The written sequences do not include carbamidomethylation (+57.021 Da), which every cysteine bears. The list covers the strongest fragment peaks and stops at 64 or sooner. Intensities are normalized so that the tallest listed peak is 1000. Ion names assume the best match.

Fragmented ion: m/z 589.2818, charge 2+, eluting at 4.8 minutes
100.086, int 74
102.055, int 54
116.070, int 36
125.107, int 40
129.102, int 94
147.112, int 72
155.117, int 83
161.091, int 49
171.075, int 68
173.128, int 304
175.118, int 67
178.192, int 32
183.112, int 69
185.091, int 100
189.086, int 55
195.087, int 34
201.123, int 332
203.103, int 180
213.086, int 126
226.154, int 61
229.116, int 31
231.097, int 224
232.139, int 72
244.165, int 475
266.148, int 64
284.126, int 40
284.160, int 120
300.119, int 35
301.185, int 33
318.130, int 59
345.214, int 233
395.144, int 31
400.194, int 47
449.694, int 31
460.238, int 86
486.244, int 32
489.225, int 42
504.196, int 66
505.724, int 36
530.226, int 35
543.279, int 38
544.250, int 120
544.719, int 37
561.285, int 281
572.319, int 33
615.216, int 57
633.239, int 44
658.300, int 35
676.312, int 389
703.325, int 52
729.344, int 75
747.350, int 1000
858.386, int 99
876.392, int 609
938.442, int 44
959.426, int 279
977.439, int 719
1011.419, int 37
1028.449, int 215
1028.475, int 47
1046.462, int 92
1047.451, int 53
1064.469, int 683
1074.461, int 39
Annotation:
147.112: y1 +K
244.165: y2 +P
345.214: y3 +T
460.238: y4 +D
561.285: y5 +T
676.312: y6 +D
747.350: y7 +A
876.392: y8 +E
977.439: y9 +T
489.225: y9^2
1064.469: y10 +S
201.123: b2 +LS
129.102: y1-H2O
226.154: y2-H2O
543.279: y5-H2O
658.300: y6-H2O
729.344: y7-H2O
858.386: y8-H2O
959.426: y9-H2O
1046.462: y10-H2O
1047.451: y10-NH3
183.112: b2-H2O
284.160: b3-H2O
173.128: a2
161.091: ST-CO internal
171.075: ST-H2O internal
189.086: ST internal
203.103: TE-CO internal
213.086: TE-H2O internal
231.097: TE internal
300.119: STE-H2O internal
318.130: STE internal
102.055: imm E
Proposed sequence: LSTEADTDTPK (confidence 0.99)
PTMs: none; Molecular formula: C48H80N12O22; Calculated monoisotopic mass: 1176.5510 Da; Precursor error: -1.7 ppm; Matched intensity: 81%; Bonds covered: 10 of 10; Measured neutral mass: 1176.549 Da

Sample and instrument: Cleavage enzyme: trypsin. MS instrument: Orbitrap Fusion Lumos.